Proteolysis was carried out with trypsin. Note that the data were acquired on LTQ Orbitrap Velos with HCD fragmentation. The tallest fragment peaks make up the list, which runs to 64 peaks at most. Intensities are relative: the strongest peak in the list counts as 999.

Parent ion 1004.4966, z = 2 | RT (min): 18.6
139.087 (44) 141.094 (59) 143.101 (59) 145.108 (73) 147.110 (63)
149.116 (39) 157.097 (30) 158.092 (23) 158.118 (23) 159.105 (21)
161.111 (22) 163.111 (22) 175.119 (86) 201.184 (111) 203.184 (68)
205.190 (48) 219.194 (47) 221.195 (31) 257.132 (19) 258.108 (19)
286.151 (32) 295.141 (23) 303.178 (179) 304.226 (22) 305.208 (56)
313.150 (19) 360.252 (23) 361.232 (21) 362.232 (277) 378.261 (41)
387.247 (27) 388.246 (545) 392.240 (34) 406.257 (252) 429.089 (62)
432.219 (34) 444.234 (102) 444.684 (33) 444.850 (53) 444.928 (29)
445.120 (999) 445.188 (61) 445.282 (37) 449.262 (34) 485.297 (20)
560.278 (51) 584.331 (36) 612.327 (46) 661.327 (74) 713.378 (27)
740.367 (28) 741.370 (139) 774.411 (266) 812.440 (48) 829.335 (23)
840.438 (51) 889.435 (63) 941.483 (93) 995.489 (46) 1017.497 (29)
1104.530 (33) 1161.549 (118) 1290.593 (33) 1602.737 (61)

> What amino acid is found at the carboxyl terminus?
Arginine, i.e. R.

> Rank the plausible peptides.
(itraq8)-TPSQEGSQDLTQEQR
Probability correct: 99%

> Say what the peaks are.
- y6, 774.411
- b1, 406.257
- y2, 303.178
- y10, 1161.549
- y1, 175.119
- y5, 661.327
- y7, 889.435
- y14, 1602.737
- intact tag, 305.208
- y4, 560.278
- precursor-H2O^2, 995.489
- a1, 378.261
- y3, 432.219
- y9, 1104.530
- y11, 1290.593
- y2-NH3, 286.151
- y8, 1017.497
- y1-NH3, 158.092
- internal PSQ-H2O, 295.141
- internal PSQ, 313.150

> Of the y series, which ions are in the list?
y1, y2, y3, y4, y5, y6, y7, y8, y9, y10, y11 and y14.